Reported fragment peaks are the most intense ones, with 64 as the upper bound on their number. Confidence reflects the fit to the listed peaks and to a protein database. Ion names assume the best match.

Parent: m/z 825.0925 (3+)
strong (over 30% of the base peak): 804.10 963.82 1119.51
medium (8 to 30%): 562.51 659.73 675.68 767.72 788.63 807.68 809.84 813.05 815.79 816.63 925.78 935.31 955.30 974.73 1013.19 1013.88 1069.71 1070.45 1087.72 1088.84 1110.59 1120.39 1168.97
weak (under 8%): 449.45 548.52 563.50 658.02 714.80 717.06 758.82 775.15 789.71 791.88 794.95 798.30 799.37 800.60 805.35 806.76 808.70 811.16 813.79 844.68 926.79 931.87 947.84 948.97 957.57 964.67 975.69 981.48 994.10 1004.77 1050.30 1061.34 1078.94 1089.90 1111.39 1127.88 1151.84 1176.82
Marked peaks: y11 (1176.82) | y19++ (963.82) | y20++ +V (1013.19) | y20+++ (675.68) | y22++ +VL (1119.51) | y23++ +V (1168.97) | b5 (548.52) | y18++ or b10-H2O (935.31) | y21++ or b21-H2O++ (1069.71)
Top candidate: HVVLVGSM(ox)GGTNENHPLNLLGNGK 0.90
PTMs: oxidation on M8 | Molecular formula: C105H173N33O34S | Theoretical neutral mass: 2472.2543 Da | Precursor mass error: +0.5 ppm | Bonds covered: 5 of 23 | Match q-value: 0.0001 | Residues whose order the peaks leave open: V3-L4, G6-E13, N14-K24

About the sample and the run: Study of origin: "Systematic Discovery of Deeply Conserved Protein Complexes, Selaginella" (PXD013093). This sample is of Selaginella moellendorffii origin. Sample conditions: run type: fraction series; material: green tissue; extract: native protein extract, size exclusion chromatography; fraction: SEC fraction 26. The peptides come from proteins digested with trypsin. Instrument: Orbitrap Fusion Lumos. Fragment tolerance: 0.5 m/z.